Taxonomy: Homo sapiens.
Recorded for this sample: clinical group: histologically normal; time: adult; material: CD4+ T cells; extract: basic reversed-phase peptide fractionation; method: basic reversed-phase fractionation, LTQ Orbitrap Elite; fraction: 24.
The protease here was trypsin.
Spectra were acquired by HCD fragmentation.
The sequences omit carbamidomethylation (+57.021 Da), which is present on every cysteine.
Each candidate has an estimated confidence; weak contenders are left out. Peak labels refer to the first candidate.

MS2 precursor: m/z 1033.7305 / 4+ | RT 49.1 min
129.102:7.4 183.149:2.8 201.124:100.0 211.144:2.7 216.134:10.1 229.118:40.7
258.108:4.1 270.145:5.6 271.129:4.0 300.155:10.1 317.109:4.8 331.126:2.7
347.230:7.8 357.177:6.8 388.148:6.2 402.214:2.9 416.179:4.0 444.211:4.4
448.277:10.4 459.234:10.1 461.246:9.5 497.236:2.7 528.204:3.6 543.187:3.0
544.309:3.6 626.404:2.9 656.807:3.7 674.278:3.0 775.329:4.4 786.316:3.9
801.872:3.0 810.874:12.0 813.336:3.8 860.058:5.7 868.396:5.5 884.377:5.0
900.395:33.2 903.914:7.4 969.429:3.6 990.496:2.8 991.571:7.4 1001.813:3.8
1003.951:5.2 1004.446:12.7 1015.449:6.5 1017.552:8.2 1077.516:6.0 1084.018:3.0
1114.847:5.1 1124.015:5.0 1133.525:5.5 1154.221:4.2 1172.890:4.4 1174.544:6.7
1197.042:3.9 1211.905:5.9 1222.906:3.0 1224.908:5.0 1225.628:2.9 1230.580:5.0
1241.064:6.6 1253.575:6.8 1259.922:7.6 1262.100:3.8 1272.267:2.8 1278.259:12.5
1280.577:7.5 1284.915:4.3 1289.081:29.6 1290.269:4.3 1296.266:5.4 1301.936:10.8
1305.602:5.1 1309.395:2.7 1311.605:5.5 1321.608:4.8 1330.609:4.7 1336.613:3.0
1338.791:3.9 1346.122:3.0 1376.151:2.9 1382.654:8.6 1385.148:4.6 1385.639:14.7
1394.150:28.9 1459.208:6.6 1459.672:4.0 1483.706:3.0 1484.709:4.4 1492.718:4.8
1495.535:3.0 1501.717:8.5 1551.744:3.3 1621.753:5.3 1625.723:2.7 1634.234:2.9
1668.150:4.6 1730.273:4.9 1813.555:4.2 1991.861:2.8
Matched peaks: 347.230 = y3 +TVK, 448.277 = y4 +T, 1174.544 = y10, 1311.605 = y11 +H, 1382.654 = y12 +A, 810.874 = y14++ +HT, 868.396 = y15++ +D, 903.914 = y16++ +A, 1003.951 = y18++ +AE, 1197.042 = y22++, 1289.081 = y24++ +PS, 1394.150 = y26++ +PL, 1501.717 = y28++ +SK, 1077.516 = y30+++ +EV, 1172.890 = y33+++ +GTQ, 1278.259 = y37+++, 1301.936 = y38+++ +A, 229.118 = b2 +DI, 300.155 = b3 +A, 357.177 = b4 +G, 444.211 = b5 +S, 129.102 = y1-H2O, 801.872 = y14-H2O++, 1124.015 = y21-NH3++, 1280.577 = y24-NH3++, 1336.613 = y25-H2O++, 1385.148 = y26-H2O++, 1385.639 = y26-NH3++, 1492.718 = y28-H2O++, 884.377 = b10-H2O, 1730.273 = b34-NH3++, 201.124 = a2, 183.149 = PL-CO internal, 211.144 = PL internal, 216.134 = SK internal, 258.108 = QE internal, 317.109 = GSGD internal, 331.126 = GDGT internal, 416.179 = GTQE internal
Proposed peptides:
- DIAGSGDGTQEVSKPLPSEGSLAEADHTAHEEMEAHTTVK (confidence 99%)
Modifications: none | Theoretical neutral mass: 4130.8975 Da | Explained intensity: 58% | Cleavages seen: 19 of 39 | Species: Homo sapiens | Measured neutral mass: 4130.893 Da | Residues whose order the peaks leave open: D1-I2, G6-D7, G8-Q10, E11-V12, S13-K14, P15-L16, P17-S18, E19-L22, A23-E24, H27-T28, E31-H36, T38-K40